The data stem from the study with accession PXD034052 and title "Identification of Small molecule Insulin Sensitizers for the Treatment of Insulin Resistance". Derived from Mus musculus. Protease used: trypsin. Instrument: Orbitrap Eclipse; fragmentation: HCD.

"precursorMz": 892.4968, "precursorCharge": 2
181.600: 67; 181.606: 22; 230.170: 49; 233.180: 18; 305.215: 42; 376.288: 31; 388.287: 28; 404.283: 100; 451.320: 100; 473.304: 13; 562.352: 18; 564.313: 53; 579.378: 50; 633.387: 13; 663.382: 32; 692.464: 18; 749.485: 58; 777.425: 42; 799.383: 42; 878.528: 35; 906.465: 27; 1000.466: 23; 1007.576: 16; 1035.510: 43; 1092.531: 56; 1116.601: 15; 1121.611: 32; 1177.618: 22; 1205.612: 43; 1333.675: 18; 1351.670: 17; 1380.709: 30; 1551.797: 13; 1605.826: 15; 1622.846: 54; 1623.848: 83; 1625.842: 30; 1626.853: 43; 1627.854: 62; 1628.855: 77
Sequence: (tmtpro)-VC(cam)VNEEGIQK(tmtpro) - almost certain
Share of listed intensity explained: 56%; Bond coverage: 9 of 9; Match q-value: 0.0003; Species: Mus musculus; Measured neutral mass: 1782.979 Da; Stretches of unproven order: none
Identified fragments:
  305.215 whole tag
  376.288 a1+
  404.283 b1+
  451.320 y1+
  562.352 y2-NH3+
  564.313 b2+
  579.378 y2+
  663.382 b3+
  692.464 y3+
  749.485 y4+
  777.425 b4+
  878.528 y5+
  906.465 b5+
  1007.576 y6+
  1035.510 b6+
  1092.531 b7+
  1121.611 y7+
  1177.618 a8+
  1205.612 b8+
  1333.675 b9+
  1380.709 y9+